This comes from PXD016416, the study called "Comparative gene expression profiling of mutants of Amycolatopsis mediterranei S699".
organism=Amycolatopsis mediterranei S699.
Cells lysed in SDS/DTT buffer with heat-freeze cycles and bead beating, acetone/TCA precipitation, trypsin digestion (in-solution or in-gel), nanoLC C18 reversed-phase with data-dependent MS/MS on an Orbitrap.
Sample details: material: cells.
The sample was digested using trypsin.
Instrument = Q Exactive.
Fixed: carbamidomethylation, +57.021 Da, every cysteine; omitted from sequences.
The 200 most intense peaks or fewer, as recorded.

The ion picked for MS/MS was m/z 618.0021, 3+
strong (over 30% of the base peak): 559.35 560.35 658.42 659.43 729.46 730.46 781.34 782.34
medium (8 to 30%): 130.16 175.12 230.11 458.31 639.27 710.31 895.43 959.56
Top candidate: ETHAAEAAITQAVTVLAR (prob. 0.90)
Modifications: none
Precursor mass error: -0.3 ppm
Bond coverage: 8 of 17
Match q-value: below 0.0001
From protein: Lipase (RAM_01600, A0A9R0NQM0)
Location: 299-316
Protein's organism: Amycolatopsis mediterranei
Residues the ladder does not order: E1-E6, I9-Q11, V15-A17
Explained peaks: 175.12 y1, 458.31 y4, 559.35 y5, 658.42 y6, 729.46 y7, 639.27 b6, 710.31 b7, 781.34 b8, 230.11 int(TQ), 560.35 y5 isotope, 659.43 y6 isotope, 730.46 y7 isotope, 782.34 b8 isotope